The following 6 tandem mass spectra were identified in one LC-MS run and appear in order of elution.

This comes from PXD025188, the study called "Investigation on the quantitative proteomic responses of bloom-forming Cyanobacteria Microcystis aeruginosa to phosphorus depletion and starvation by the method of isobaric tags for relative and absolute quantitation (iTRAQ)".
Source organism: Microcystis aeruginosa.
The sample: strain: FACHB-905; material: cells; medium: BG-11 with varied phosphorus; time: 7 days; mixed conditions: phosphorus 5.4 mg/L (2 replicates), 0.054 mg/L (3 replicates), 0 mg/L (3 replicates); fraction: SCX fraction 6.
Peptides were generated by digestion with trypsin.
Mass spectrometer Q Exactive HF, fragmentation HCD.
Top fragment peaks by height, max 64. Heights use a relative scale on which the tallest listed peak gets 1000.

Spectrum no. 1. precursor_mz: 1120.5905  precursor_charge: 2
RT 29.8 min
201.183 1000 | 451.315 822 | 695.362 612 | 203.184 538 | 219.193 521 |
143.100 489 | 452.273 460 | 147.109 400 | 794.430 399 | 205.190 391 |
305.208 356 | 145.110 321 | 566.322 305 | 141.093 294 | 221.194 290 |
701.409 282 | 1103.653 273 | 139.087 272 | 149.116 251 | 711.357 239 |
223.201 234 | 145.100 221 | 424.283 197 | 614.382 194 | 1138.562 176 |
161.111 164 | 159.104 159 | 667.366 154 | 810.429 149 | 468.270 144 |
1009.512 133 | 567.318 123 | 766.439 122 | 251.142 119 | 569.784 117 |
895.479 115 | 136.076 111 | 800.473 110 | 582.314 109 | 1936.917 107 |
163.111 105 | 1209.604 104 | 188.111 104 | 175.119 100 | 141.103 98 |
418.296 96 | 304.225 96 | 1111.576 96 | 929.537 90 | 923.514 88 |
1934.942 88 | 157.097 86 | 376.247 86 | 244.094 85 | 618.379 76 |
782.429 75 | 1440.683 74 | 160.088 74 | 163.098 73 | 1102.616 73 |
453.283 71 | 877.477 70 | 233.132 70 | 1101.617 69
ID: (itraq8)-FNEVTNEATEVSYK(itraq8) selected as M+1
Assignment confidence: 0.99
Share of listed intensity explained: 35% | Organism: Microcystis aeruginosa
Peak assignments:
201.183 1000 (unknown) | 451.315 822 (y1) | 695.362 612 (b3) | 203.184 538 (unknown) | 219.193 521 (unknown) |
143.100 489 (unknown) | 452.273 460 (b1) | 147.109 400 (unknown) | 794.430 399 (b4) | 205.190 391 (unknown) |
305.208 356 (unknown) | 145.110 321 (unknown) | 566.322 305 (b2) | 141.093 294 (unknown) | 221.194 290 (unknown) |
701.409 282 (y3) | 1103.653 273 (unknown) | 139.087 272 (unknown) | 149.116 251 (unknown) | 711.357 239 (unknown) |
223.201 234 (unknown) | 145.100 221 (unknown) | 424.283 197 (a1) | 614.382 194 (y2) | 1138.562 176 (b7) |
161.111 164 (unknown) | 159.104 159 (unknown) | 667.366 154 (a3) | 810.429 149 (unknown) | 468.270 144 (unknown) |
1009.512 133 (b6) | 567.318 123 (unknown) | 766.439 122 (a4) | 251.142 119 (unknown) | 569.784 117 (unknown) |
895.479 115 (b5) | 136.076 111 (Imm-Y) | 800.473 110 (y4) | 582.314 109 (unknown) | 1936.917 107 (unknown) |
163.111 105 (unknown) | 1209.604 104 (b8) | 188.111 104 (unknown) | 175.119 100 (unknown) | 141.103 98 (unknown) |
418.296 96 (unknown) | 304.225 96 (unknown) | 1111.576 96 (prec-17^2) | 929.537 90 (y5) | 923.514 88 (unknown) |
1934.942 88 (unknown) | 157.097 86 (unknown) | 376.247 86 (unknown) | 244.094 85 (unknown) | 618.379 76 (unknown) |
782.429 75 (unknown) | 1440.683 74 (unknown) | 160.088 74 (unknown) | 163.098 73 (unknown) | 1102.616 73 (y7 M+1) |
453.283 71 (unknown) | 877.477 70 (b5-18) | 233.132 70 (unknown) | 1101.617 69 (y7)

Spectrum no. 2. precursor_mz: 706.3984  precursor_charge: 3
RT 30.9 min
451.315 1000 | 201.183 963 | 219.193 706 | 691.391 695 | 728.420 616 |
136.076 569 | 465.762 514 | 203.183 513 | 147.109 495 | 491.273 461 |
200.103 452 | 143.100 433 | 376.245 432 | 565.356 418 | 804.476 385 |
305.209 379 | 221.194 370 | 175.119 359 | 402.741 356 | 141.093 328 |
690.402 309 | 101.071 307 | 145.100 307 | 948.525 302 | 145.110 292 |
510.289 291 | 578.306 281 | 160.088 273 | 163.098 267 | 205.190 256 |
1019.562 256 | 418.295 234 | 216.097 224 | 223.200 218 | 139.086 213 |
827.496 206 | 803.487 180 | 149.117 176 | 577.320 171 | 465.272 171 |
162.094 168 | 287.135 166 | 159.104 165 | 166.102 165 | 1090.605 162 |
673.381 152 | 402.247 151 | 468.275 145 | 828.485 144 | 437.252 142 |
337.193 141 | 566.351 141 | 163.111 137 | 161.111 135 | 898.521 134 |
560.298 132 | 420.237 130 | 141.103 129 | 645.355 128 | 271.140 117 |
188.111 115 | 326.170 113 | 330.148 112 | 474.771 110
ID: (itraq8)-AN(deam)SLISGAAQAVYNK(itraq8) selected as M+1
Assignment confidence: 0.90
Share of listed intensity explained: 42% | Organism: Microcystis aeruginosa
Peak assignments:
451.315 1000 (y1) | 201.183 963 (unknown) | 219.193 706 (unknown) | 691.391 695 (b4) | 728.420 616 (y3) |
136.076 569 (Imm-Y) | 465.762 514 (unknown) | 203.183 513 (unknown) | 147.109 495 (unknown) | 491.273 461 (b2) |
200.103 452 (GAA internal) | 143.100 433 (unknown) | 376.245 432 (b1) | 565.356 418 (y2) | 804.476 385 (b5) |
305.209 379 (tag ion) | 221.194 370 (unknown) | 175.119 359 (unknown) | 402.741 356 (unknown) | 141.093 328 (unknown) |
690.402 309 (unknown) | 101.071 307 (Imm-Q) | 145.100 307 (unknown) | 948.525 302 (b7) | 145.110 292 (unknown) |
510.289 291 (unknown) | 578.306 281 (b3) | 160.088 273 (unknown) | 163.098 267 (unknown) | 205.190 256 (unknown) |
1019.562 256 (b8) | 418.295 234 (unknown) | 216.097 224 (SGA internal) | 223.200 218 (unknown) | 139.086 213 (unknown) |
827.496 206 (y4) | 803.487 180 (unknown) | 149.117 176 (unknown) | 577.320 171 (unknown) | 465.272 171 (unknown) |
162.094 168 (unknown) | 287.135 166 (SGAA internal) | 159.104 165 (unknown) | 166.102 165 (unknown) | 1090.605 162 (b9) |
673.381 152 (b4-18) | 402.247 151 (unknown) | 468.275 145 (unknown) | 828.485 144 (unknown) | 437.252 142 (unknown) |
337.193 141 (unknown) | 566.351 141 (unknown) | 163.111 137 (unknown) | 161.111 135 (unknown) | 898.521 134 (y5) |
560.298 132 (b3-18) | 420.237 130 (unknown) | 141.103 129 (unknown) | 645.355 128 (unknown) | 271.140 117 (AAQ internal) |
188.111 115 (unknown) | 326.170 113 (unknown) | 330.148 112 (unknown) | 474.771 110 (unknown)

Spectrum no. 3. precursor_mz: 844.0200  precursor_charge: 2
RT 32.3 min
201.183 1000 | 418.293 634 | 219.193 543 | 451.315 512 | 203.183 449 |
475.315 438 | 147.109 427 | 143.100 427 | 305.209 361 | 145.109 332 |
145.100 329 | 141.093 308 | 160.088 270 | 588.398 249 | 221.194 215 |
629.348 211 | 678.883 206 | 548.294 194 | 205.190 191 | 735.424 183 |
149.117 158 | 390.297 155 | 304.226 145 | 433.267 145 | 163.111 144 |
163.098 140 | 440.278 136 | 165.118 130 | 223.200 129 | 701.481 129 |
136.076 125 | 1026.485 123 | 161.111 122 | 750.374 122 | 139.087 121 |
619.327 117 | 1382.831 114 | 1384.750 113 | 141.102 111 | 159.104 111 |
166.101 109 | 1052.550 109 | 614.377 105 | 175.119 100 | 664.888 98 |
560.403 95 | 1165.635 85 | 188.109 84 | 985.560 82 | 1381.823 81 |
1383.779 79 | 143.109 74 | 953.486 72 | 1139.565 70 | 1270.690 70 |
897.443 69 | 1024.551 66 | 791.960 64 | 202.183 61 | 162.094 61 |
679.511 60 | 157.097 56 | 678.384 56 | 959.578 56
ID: (itraq8)-IGIIGGSGLYK(itraq8) selected as M+1
Assignment confidence: 0.99
Share of listed intensity explained: 25% | Organism: Microcystis aeruginosa
Peak assignments:
201.183 1000 (unknown) | 418.293 634 (b1) | 219.193 543 (unknown) | 451.315 512 (y1) | 203.183 449 (unknown) |
475.315 438 (b2) | 147.109 427 (unknown) | 143.100 427 (unknown) | 305.209 361 (tag ion) | 145.109 332 (unknown) |
145.100 329 (unknown) | 141.093 308 (unknown) | 160.088 270 (unknown) | 588.398 249 (b3) | 221.194 215 (unknown) |
629.348 211 (unknown) | 678.883 206 (unknown) | 548.294 194 (unknown) | 205.190 191 (unknown) | 735.424 183 (unknown) |
149.117 158 (unknown) | 390.297 155 (a1) | 304.226 145 (unknown) | 433.267 145 (unknown) | 163.111 144 (unknown) |
163.098 140 (unknown) | 440.278 136 (unknown) | 165.118 130 (unknown) | 223.200 129 (unknown) | 701.481 129 (b4) |
136.076 125 (Imm-Y) | 1026.485 123 (unknown) | 161.111 122 (unknown) | 750.374 122 (unknown) | 139.087 121 (unknown) |
619.327 117 (unknown) | 1382.831 114 (unknown) | 1384.750 113 (unknown) | 141.102 111 (unknown) | 159.104 111 (unknown) |
166.101 109 (unknown) | 1052.550 109 (unknown) | 614.377 105 (y2) | 175.119 100 (unknown) | 664.888 98 (unknown) |
560.403 95 (a3) | 1165.635 85 (unknown) | 188.109 84 (unknown) | 985.560 82 (y7) | 1381.823 81 (unknown) |
1383.779 79 (unknown) | 143.109 74 (unknown) | 953.486 72 (unknown) | 1139.565 70 (unknown) | 1270.690 70 (unknown) |
897.443 69 (unknown) | 1024.551 66 (unknown) | 791.960 64 (unknown) | 202.183 61 (unknown) | 162.094 61 (unknown) |
679.511 60 (unknown) | 157.097 56 (unknown) | 678.384 56 (unknown) | 959.578 56 (b8)

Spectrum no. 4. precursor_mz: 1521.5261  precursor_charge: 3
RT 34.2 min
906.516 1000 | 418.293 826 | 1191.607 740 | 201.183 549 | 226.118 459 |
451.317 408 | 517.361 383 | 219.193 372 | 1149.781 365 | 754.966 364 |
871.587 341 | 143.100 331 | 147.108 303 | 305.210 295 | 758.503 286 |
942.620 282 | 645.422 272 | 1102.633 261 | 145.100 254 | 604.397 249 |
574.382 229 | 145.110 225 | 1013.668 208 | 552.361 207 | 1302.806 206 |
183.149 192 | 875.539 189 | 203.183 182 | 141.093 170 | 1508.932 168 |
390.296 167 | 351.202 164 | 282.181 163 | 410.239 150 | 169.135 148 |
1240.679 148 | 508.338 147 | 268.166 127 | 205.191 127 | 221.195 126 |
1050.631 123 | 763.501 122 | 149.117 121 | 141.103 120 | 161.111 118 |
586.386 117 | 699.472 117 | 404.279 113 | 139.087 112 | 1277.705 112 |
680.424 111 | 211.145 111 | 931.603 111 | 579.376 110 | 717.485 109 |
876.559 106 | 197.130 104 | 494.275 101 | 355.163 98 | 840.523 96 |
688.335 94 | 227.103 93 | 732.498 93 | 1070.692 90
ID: (itraq8)-IVSIK(itraq8)PFN(deam)GIAPVATVSSASTPQPIAQSSPVPEQTK(itraq8) selected as M+2
Assignment confidence: 0.90
Share of listed intensity explained: 42% | Organism: Microcystis aeruginosa
Peak assignments:
906.516 1000 (y5) | 418.293 826 (b1) | 1191.607 740 (unknown) | 201.183 549 (unknown) | 226.118 459 (unknown) |
451.317 408 (y1) | 517.361 383 (b2) | 219.193 372 (unknown) | 1149.781 365 (b5) | 754.966 364 (b8^2) |
871.587 341 (unknown) | 143.100 331 (unknown) | 147.108 303 (unknown) | 305.210 295 (tag ion) | 758.503 286 (unknown) |
942.620 282 (unknown) | 645.422 272 (unknown) | 1102.633 261 (y7) | 145.100 254 (unknown) | 604.397 249 (b3) |
574.382 229 (unknown) | 145.110 225 (unknown) | 1013.668 208 (unknown) | 552.361 207 (y2) | 1302.806 206 (unknown) |
183.149 192 (unknown) | 875.539 189 (b11^2) | 203.183 182 (unknown) | 141.093 170 (unknown) | 1508.932 168 (b8) |
390.296 167 (a1) | 351.202 164 (unknown) | 282.181 163 (IAP internal) | 410.239 150 (QPIA internal) | 169.135 148 (unknown) |
1240.679 148 (unknown) | 508.338 147 (unknown) | 268.166 127 (APV internal) | 205.191 127 (unknown) | 221.195 126 (unknown) |
1050.631 123 (b15-18^2) | 763.501 122 (unknown) | 149.117 121 (unknown) | 141.103 120 (unknown) | 161.111 118 (unknown) |
586.386 117 (b3-18) | 699.472 117 (b4-18) | 404.279 113 (unknown) | 139.087 112 (unknown) | 1277.705 112 (unknown) |
680.424 111 (y3) | 211.145 111 (unknown) | 931.603 111 (unknown) | 579.376 110 (unknown) | 717.485 109 (b4) |
876.559 106 (unknown) | 197.130 104 (unknown) | 494.275 101 (unknown) | 355.163 98 (PEQ internal) | 840.523 96 (unknown) |
688.335 94 (unknown) | 227.103 93 (unknown) | 732.498 93 (unknown) | 1070.692 90 (unknown)

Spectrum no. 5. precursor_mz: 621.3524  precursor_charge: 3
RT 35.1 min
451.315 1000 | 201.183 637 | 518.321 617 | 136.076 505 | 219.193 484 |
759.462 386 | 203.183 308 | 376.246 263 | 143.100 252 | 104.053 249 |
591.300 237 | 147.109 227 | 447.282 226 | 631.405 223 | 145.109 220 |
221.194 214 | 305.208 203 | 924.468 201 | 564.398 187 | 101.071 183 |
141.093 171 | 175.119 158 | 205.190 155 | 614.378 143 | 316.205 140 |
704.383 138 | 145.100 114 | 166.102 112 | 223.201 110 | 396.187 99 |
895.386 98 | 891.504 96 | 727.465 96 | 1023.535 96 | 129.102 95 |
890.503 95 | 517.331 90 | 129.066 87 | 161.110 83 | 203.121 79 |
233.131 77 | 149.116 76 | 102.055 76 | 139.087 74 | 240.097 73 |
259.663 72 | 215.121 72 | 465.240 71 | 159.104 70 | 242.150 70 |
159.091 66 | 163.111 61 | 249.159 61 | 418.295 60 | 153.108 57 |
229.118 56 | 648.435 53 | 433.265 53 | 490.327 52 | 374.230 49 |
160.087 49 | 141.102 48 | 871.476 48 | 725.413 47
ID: (itraq8)-AAALQMVEQYK(itraq8) selected as M+2
Assignment confidence: 0.99
Share of listed intensity explained: 42% | Organism: Microcystis aeruginosa
Peak assignments:
451.315 1000 (y1) | 201.183 637 (unknown) | 518.321 617 (b3) | 136.076 505 (Imm-Y) | 219.193 484 (unknown) |
759.462 386 (b5) | 203.183 308 (unknown) | 376.246 263 (b1) | 143.100 252 (unknown) | 104.053 249 (Imm-M) |
591.300 237 (unknown) | 147.109 227 (unknown) | 447.282 226 (b2) | 631.405 223 (b4) | 145.109 220 (unknown) |
221.194 214 (unknown) | 305.208 203 (tag ion) | 924.468 201 (unknown) | 564.398 187 (unknown) | 101.071 183 (Imm-Q) |
141.093 171 (unknown) | 175.119 158 (unknown) | 205.190 155 (unknown) | 614.378 143 (y2) | 316.205 140 (unknown) |
704.383 138 (unknown) | 145.100 114 (unknown) | 166.102 112 (unknown) | 223.201 110 (unknown) | 396.187 99 (unknown) |
895.386 98 (unknown) | 891.504 96 (b6 M+1) | 727.465 96 (unknown) | 1023.535 96 (unknown) | 129.102 95 (unknown) |
890.503 95 (b6) | 517.331 90 (unknown) | 129.066 87 (unknown) | 161.110 83 (unknown) | 203.121 79 (unknown) |
233.131 77 (unknown) | 149.116 76 (unknown) | 102.055 76 (Imm-E) | 139.087 74 (unknown) | 240.097 73 (unknown) |
259.663 72 (unknown) | 215.121 72 (unknown) | 465.240 71 (unknown) | 159.104 70 (unknown) | 242.150 70 (unknown) |
159.091 66 (unknown) | 163.111 61 (unknown) | 249.159 61 (unknown) | 418.295 60 (unknown) | 153.108 57 (unknown) |
229.118 56 (unknown) | 648.435 53 (unknown) | 433.265 53 (unknown) | 490.327 52 (a3) | 374.230 49 (unknown) |
160.087 49 (unknown) | 141.102 48 (unknown) | 871.476 48 (y4) | 725.413 47 (y3-17)

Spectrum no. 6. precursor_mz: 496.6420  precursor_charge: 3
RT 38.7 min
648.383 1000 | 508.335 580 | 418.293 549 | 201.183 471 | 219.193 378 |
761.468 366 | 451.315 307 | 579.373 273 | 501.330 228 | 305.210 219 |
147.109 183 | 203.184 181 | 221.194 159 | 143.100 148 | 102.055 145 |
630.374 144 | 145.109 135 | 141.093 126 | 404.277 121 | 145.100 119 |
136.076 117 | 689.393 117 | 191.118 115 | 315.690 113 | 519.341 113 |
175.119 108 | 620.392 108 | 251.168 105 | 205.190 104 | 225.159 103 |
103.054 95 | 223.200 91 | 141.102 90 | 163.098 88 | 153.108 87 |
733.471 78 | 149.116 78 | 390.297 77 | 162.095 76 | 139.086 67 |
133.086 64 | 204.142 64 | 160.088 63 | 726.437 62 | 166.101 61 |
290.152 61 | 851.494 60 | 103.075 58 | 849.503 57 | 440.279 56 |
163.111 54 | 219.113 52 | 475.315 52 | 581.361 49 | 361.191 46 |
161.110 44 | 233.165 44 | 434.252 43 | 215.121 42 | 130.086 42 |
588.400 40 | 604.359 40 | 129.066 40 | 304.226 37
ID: (itraq8)-LTELFAGK(itraq8) selected as M+1
Assignment confidence: 0.99
Share of listed intensity explained: 50% | Organism: Microcystis aeruginosa
Peak assignments:
648.383 1000 (b3) | 508.335 580 (y2) | 418.293 549 (b1) | 201.183 471 (unknown) | 219.193 378 (unknown) |
761.468 366 (b4) | 451.315 307 (y1) | 579.373 273 (y3) | 501.330 228 (b2-18) | 305.210 219 (tag ion) |
147.109 183 (unknown) | 203.184 181 (unknown) | 221.194 159 (unknown) | 143.100 148 (unknown) | 102.055 145 (Imm-E) |
630.374 144 (b3-18) | 145.109 135 (unknown) | 141.093 126 (unknown) | 404.277 121 (unknown) | 145.100 119 (unknown) |
136.076 117 (unknown) | 689.393 117 (unknown) | 191.118 115 (FA-28 internal) | 315.690 113 (unknown) | 519.341 113 (b2) |
175.119 108 (unknown) | 620.392 108 (a3) | 251.168 105 (unknown) | 205.190 104 (unknown) | 225.159 103 (unknown) |
103.054 95 (unknown) | 223.200 91 (unknown) | 141.102 90 (unknown) | 163.098 88 (unknown) | 153.108 87 (unknown) |
733.471 78 (a4) | 149.116 78 (unknown) | 390.297 77 (a1) | 162.095 76 (unknown) | 139.086 67 (unknown) |
133.086 64 (unknown) | 204.142 64 (unknown) | 160.088 63 (unknown) | 726.437 62 (y4) | 166.101 61 (unknown) |
290.152 61 (unknown) | 851.494 60 (unknown) | 103.075 58 (unknown) | 849.503 57 (unknown) | 440.279 56 (unknown) |
163.111 54 (unknown) | 219.113 52 (FA internal) | 475.315 52 (unknown) | 581.361 49 (unknown) | 361.191 46 (unknown) |
161.110 44 (unknown) | 233.165 44 (unknown) | 434.252 43 (unknown) | 215.121 42 (unknown) | 130.086 42 (unknown) |
588.400 40 (unknown) | 604.359 40 (unknown) | 129.066 40 (AG internal) | 304.226 37 (unknown)